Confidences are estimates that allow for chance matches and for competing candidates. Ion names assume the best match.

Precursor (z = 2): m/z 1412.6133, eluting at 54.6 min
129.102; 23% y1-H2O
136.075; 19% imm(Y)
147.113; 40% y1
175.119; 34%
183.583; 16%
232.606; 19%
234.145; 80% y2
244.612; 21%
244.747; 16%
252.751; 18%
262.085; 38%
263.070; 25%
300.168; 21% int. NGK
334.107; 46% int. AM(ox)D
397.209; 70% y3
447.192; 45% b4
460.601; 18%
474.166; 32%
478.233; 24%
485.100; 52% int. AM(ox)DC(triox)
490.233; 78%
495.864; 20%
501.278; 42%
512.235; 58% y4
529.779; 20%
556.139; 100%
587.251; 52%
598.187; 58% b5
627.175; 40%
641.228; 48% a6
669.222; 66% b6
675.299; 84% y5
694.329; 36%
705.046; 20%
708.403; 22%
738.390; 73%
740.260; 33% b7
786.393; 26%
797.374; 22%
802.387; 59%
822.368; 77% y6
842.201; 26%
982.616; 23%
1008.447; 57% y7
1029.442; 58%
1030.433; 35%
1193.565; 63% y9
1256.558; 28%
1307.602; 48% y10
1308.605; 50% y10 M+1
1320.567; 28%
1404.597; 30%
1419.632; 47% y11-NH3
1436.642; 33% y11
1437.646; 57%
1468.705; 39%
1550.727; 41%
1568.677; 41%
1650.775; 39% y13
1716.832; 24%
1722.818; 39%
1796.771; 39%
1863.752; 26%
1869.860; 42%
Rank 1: IAM(ox)DC(triox)AASEFATLENGKWFYDYSK
P(correct): 0.90
Modifications: oxidation on M3 and trioxidation on C5
Elemental formula: C125H178N28O43S2
Calculated monoisotopic mass: 2823.2044 Da
Explained intensity: 44%
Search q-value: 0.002
Protein's organism: Prevotella intermedia

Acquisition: The sample was obtained from Prevotella intermedia ATCC 25611 = DSM 20706. The digestion used trypsin. Analysis was carried out on Orbitrap Fusion Lumos.